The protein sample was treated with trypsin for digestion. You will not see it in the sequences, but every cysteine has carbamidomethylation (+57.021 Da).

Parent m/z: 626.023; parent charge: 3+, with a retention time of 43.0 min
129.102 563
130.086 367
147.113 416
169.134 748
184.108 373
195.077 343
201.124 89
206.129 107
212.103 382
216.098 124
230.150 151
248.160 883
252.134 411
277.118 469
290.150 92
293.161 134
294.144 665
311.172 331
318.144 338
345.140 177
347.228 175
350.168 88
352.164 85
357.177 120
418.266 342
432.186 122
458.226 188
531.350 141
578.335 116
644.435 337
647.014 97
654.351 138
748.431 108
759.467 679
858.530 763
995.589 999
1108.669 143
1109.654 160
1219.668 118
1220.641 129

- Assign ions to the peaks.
  129.10 y1-H2O, 130.09 y1-NH3, 147.11 y1, 184.11 a2, 195.08 b2-NH3, 201.12 y4-NH3(2+), 212.10 b2, 216.10 int TN, 230.15 y2-H2O, 248.16 y2, 293.16 b3-H2O, 294.14 b3-NH3, 311.17 b3, 345.14 int TNE, 347.23 y3, 352.16 int HVD, 357.18 int NEL, 418.27 y4, 458.23 int TNEL, 531.35 y5, 644.44 y6, 654.35 int PVTNEL, 759.47 y7, 858.53 y8, 995.59 y9, 1108.67 y10, 1109.65 y10 isotope

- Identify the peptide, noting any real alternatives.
  1. NPVTNELIHVDLLAVTK, 0.99